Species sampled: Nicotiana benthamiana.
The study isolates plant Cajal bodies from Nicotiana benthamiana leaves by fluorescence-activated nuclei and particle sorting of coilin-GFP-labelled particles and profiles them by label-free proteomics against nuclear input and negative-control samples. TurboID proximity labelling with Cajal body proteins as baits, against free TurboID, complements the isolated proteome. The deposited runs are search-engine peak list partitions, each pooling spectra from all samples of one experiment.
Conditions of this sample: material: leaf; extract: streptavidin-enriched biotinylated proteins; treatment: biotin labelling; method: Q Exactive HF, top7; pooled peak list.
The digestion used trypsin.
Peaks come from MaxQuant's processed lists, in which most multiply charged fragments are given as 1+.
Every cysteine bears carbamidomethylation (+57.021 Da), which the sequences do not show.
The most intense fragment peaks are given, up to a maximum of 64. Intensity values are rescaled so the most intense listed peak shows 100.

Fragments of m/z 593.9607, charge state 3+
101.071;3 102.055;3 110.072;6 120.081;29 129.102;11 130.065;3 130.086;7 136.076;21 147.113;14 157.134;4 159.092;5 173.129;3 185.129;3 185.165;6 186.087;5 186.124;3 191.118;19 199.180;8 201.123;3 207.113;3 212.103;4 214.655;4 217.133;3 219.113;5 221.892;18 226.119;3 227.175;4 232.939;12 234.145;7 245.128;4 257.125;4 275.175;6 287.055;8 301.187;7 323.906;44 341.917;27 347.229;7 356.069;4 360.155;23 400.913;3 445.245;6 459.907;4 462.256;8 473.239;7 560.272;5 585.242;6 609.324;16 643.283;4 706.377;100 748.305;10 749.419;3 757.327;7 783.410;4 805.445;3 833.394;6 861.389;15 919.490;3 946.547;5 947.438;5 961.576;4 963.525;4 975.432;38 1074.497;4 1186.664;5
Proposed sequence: AFNDHYLNVPFDLSK (0.99)
Mods: none
Monoisotopic mass: 1778.8628 Da
Backbone bonds with an ion: 11 of 14
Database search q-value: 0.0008
Source protein: Lon protease homolog 2, peroxisomal (LOC104217140, A0A1U7VC41)
Residues: 504-518
Neutral mass: 1778.860 Da
Order taken from the database: A1-F2, N3-H5
What each peak is: 110.07 is immonium H | 120.08 is immonium F | 129.10 is y(1)-18 | 130.09 is y(1)-17 | 136.08 is immonium Y | 147.11 is y(1) | 173.13 is int(LS-28) | 191.12 is a(2) | 201.12 is int(LS) | 217.13 is int(PF-28) | 219.11 is b(2) | 234.15 is y(2) | 245.13 is int(PF) | 347.23 is y(3) | 360.16 is int(PFD) | 462.26 is y(4) | 473.24 is int(PFDL) | 560.27 is int(PFDLS) | 585.24 is b(5) | 609.32 is y(5) | 706.38 is y(6) | 748.31 is b(6) | 805.45 is y(7) | 833.39 is a(7) | 861.39 is b(7) | 919.49 is y(8) | 947.44 is a(8) | 975.43 is b(8) | 1074.50 is b(9)